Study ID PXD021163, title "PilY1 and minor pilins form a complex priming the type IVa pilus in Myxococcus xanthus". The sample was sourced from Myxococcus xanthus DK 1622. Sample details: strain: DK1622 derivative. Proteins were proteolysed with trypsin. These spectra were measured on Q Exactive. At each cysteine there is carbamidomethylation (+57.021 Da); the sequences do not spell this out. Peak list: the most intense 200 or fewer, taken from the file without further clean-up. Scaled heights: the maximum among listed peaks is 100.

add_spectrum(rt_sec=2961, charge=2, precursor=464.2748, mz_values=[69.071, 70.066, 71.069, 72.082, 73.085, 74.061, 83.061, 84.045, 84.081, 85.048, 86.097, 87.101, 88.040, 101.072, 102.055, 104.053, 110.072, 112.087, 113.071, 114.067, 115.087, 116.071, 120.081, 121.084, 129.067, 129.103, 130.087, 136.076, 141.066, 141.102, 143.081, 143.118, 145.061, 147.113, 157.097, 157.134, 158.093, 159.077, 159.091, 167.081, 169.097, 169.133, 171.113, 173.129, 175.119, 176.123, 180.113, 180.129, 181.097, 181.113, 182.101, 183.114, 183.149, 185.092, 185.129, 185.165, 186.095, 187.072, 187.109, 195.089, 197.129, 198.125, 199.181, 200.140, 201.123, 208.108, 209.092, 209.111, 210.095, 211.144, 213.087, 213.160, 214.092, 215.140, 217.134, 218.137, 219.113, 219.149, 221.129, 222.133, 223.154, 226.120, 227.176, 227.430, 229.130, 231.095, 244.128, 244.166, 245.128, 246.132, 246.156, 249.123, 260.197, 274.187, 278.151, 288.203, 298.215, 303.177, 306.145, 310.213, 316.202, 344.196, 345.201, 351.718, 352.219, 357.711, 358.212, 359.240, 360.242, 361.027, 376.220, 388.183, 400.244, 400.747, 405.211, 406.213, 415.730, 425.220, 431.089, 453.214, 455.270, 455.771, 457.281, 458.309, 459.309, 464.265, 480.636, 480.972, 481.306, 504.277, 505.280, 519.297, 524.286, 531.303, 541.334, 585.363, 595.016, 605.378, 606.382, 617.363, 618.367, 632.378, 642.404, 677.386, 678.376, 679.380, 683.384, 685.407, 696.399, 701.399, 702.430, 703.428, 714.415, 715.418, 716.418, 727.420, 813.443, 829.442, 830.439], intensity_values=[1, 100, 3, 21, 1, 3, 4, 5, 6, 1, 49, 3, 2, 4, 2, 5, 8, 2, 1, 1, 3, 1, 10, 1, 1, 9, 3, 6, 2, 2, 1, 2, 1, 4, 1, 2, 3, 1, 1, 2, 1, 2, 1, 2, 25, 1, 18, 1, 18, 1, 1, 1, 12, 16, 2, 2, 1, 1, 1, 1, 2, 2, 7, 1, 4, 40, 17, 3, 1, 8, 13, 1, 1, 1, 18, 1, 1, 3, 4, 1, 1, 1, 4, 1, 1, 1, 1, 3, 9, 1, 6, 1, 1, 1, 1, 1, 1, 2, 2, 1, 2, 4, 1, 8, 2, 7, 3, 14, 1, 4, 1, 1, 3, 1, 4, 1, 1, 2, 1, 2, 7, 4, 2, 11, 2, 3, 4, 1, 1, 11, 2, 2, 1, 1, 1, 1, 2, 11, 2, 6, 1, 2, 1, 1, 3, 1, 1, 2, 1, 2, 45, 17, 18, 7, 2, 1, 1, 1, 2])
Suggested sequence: QPPFVLAR (near certain)
Formula: C44H70N12O10
Theoretical neutral mass: 926.5338 Da
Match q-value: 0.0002
Peak identities:
70.066 immonium P
71.069 immonium P iso1
72.082 immonium V
73.085 immonium V iso1
84.045 immonium Q-NH3
85.048 immonium Q-NH3 iso1
86.097 immonium L/I
87.101 immonium L/I iso1
101.072 a1
112.087 immonium R-NH3
120.081 immonium F
121.084 immonium F iso1
157.134 internal LA-CO
158.093 y1-NH3
175.119 y1
176.123 y1 iso1
185.129 internal LA
185.165 internal VL-CO
198.125 a2
208.108 b2-H2O
209.092 b2-NH3
209.111 b2-H2O iso1
210.095 b2-NH3 iso1
213.160 internal VL
217.134 internal PF-CO
218.137 internal PF-CO iso1
226.120 b2
229.130 y2-NH3
245.128 internal PF
246.132 internal PF iso1
246.156 y2
306.145 b3-NH3
344.196 internal PFV
345.201 internal PFV iso1
351.718 y6++
352.219 y6++ iso1
359.240 y3
360.242 y3 iso1
400.244 y7++
400.747 y7++ iso1
453.214 b4-NH3
455.270 parent-H2O++
455.771 parent-H2O++ iso1
457.281 internal PFVL
458.309 y4
459.309 y4 iso1
605.378 y5
606.382 y5 iso1
685.407 y6-NH3
702.430 y6
703.428 y6 iso1